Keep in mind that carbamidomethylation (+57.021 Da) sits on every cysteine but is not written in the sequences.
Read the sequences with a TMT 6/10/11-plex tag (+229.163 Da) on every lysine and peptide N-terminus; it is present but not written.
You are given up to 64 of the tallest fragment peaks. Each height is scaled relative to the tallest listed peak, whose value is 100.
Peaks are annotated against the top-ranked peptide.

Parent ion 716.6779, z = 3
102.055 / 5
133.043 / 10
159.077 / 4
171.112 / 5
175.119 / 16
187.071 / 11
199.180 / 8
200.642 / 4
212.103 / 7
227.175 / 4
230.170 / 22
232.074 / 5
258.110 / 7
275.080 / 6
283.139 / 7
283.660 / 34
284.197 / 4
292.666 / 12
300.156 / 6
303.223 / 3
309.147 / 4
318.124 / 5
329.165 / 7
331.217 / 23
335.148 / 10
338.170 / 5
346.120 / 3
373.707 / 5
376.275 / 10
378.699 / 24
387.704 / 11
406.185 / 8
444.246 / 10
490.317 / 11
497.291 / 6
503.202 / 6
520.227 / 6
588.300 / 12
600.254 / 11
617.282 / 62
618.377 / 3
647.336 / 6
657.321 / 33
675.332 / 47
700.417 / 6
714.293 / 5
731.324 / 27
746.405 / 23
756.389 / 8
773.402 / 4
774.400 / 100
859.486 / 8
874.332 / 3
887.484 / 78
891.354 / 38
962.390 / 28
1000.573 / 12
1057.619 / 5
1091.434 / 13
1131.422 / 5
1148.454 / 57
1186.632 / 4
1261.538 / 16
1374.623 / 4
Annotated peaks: y1 = 175.12, y2 = 335.15, y3 = 406.19, y4 = 520.23, y5 = 617.28, y5(2+) = 309.15, y6 = 731.32, y7 = 891.35, y8 = 962.39, y9 = 1091.43, y10 = 1148.45, y11 = 1261.54, y12 = 1374.62, b1 = 331.22, b3 = 588.30, b4 = 675.33, b5 = 774.40, b6 = 887.48, b7 = 1000.57, b9 = 1186.63, y2-17 = 318.12, y4-17 = 503.20, y5-17 = 600.25, y6-17 = 714.29, y7-17 = 874.33, y10-17 = 1131.42, b4-18 = 657.32, b5-18 = 756.39, a1 = 303.22, a4 = 647.34, a5 = 746.41, a6 = 859.49, int(GE-28) = 159.08, int(IG) = 171.11, int(GE) = 187.07, int(LI-28) = 199.18, int(NP) = 212.10, int(LI) = 227.18, int(AC) = 232.07, int(GEA) = 258.11, int(CN) = 275.08, int(PNA) = 283.14, int(LIG) = 284.20, int(IGE) = 300.16, int(ACN) = 346.12, immonium E = 102.06, immonium C(cam) = 133.04, intact tag = 230.17
Suggested sequence: TPCSVLIGEACNPNACR
Conf.: 99%
Modifications: only the fixed ones | Formula: C84[13C]4H147N26[15N]O29S3 | Calculated mass: 2147.0125 Da | Error: -0.3 ppm | Explained intensity: 84% | Neutral mass: 2147.012 Da | Residues whose order the peaks leave open: P2-C3

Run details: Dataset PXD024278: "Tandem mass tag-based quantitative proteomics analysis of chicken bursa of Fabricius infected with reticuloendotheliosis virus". The sample was prepared from Gallus gallus. Proteins were subjected to digestion with trypsin. The instrument was Q Exactive Plus, and the fragmentation method was HCD.